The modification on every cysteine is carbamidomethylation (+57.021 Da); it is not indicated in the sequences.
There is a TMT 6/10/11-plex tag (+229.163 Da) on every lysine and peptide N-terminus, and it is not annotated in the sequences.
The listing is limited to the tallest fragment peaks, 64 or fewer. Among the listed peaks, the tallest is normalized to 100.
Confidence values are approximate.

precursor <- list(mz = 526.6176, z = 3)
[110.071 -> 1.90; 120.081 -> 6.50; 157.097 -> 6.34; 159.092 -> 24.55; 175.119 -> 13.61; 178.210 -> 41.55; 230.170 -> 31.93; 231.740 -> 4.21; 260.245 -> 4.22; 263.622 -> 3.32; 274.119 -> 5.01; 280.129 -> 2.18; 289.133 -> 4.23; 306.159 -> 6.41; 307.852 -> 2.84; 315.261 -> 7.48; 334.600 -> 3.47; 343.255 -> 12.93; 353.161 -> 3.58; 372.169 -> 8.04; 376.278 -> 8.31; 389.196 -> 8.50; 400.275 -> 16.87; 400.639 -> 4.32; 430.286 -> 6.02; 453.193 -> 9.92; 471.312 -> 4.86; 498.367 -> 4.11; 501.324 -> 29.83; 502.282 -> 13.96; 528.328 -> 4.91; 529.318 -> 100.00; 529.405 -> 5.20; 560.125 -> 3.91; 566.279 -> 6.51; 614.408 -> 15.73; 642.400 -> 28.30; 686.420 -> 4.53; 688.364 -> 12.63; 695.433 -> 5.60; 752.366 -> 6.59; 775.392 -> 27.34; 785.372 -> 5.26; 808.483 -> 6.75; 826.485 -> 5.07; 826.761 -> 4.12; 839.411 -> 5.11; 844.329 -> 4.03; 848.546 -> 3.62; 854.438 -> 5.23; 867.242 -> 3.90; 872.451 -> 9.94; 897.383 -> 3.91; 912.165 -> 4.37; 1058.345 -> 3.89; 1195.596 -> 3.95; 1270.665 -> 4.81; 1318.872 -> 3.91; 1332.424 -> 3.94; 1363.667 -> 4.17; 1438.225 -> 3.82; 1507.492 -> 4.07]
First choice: LGELPSWIM[+15.9949]MR (high, 98%)
Molecular formula: C68[13C]4H117N16[15N]O18S2; Calculated mass: 1576.8308 Da; Backbone bonds with an ion: 9 of 10; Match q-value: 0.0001; Protein's organism: Mus musculus; Order not shown by the fragments: P5-S6
Peak annotations: 159.092 (Imm-W); 175.119 (y_1); 230.170 (intact tag); 274.119 (int. SW); 289.133 (y_2-NH3); 306.159 (y_2); 315.261 (a_1); 343.255 (b_1); 389.196 (y_3-CH4SO); 400.275 (b_2); 453.193 (y_3); 501.324 (a_3); 502.282 (y_4-CH4SO); 529.318 (b_3); 566.279 (y_4); 614.408 (a_4); 642.400 (b_4); 688.364 (y_5-CH4SO); 775.392 (y_6-CH4SO); 808.483 (b_6-H2O); 826.485 (b_6)

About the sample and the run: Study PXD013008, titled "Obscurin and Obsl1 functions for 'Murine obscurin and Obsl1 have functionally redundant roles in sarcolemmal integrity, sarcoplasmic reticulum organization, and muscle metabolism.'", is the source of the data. Sample organism: Mus musculus. The sample: run type: fraction series; material: soleus muscle. Protease used: trypsin. The instrument in this experiment was LTQ Orbitrap Elite; ions were fragmented by HCD.